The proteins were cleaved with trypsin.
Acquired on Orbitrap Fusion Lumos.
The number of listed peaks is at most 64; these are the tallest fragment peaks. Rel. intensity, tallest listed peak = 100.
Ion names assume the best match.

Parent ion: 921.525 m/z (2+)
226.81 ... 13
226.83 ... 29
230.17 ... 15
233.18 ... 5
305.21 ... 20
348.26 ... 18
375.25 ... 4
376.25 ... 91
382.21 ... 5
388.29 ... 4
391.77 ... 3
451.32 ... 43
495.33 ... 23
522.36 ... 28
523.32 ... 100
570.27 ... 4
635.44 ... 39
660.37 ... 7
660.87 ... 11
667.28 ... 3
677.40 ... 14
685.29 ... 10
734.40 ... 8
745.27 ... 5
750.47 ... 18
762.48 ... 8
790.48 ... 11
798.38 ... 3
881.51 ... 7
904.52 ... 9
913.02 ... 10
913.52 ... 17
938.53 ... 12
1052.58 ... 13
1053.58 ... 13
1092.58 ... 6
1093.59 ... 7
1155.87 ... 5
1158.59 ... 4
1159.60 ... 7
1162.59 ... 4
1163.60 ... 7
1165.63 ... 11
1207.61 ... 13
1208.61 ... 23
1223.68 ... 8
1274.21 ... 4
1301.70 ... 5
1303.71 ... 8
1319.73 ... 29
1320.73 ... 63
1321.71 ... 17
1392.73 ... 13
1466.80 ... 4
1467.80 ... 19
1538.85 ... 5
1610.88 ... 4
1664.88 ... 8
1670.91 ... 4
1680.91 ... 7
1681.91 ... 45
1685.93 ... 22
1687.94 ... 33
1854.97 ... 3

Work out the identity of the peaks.
y1 451.32 | y2 522.36 | y3 635.44 | y4 750.47 | y5 881.51 | y6 938.53 | y7 1052.58 | y10 1319.73 | y10 2+ 660.37 | y11 1466.80 | b1 376.25 | b2 523.32 | b4 677.40 | b5 790.48 | b6 904.52 | b8 1092.58 | b9 1207.61 | a1 348.26 | a2 495.33 | a5 762.48 | precursor-NH3 2+ 913.02 | internal PGLN 382.21 | internal PGLNGM 570.27 | cleaved tag 305.21 | y10 2+ M+1 660.87 | precursor-NH3 2+ M+1 913.52 | y7 M+1 1053.58 | b8 M+1 1093.59

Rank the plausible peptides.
{"[TMTpro]-AFPGLNGMDLAK[TMTpro]": "very strong, 99%"}

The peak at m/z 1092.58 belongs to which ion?
The ion at m/z 1092.58 is b8, corresponding to the first 8 residues (AFPGLNGM), charge 1+.

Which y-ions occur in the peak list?
y1, y2, y3, y4, y5, y6, y7, y10 and y11.

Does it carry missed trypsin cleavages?
None.